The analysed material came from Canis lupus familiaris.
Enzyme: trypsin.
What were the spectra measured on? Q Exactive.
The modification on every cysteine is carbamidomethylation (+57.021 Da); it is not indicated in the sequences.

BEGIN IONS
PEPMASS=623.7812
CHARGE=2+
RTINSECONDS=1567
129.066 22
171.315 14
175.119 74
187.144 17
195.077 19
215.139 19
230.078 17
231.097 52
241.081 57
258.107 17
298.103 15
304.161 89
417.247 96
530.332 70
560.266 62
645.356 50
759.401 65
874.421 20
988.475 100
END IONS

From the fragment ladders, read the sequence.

Precursor: m/z 623.7812; charge: 2+; neutral mass: 1245.548 Da.

y fragments, read from the C-terminus, starting with one water and one proton (19.018):
y1 175.119: +156.101 = R
y2 304.161: +129.042 = E
y3 417.247: +113.086 = L/I
y4 530.332: +113.085 = L/I
y5 645.356: +115.024 = D
y6 759.401: +114.045 = N
y7 874.421: +115.020 = D
y(n) 988.475: +114.054 = perhaps N, or G + G
From the end of the y ladder to the whole peptide (MH+): 258.08 = perhaps E + E

That gives {258.08}{114.054}DNDLLER; these steps do not settle the rest. L = Leu or Ile.

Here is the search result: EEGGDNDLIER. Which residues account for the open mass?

- EE: calculated 258.085, observed 258.08
- GG: calculated 114.043, observed 114.054
Total: 1245.547 Da calculated, 1245.548 Da from the precursor.

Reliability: 99%
Explained peaks:
y1	175.119
int(DN)	230.078
a2	231.097
b2-H2O	241.081
b3-H2O	298.103
y2	304.161
y3	417.247
y4	530.332
y5	645.356
y6	759.401
y7	874.421
y9	988.475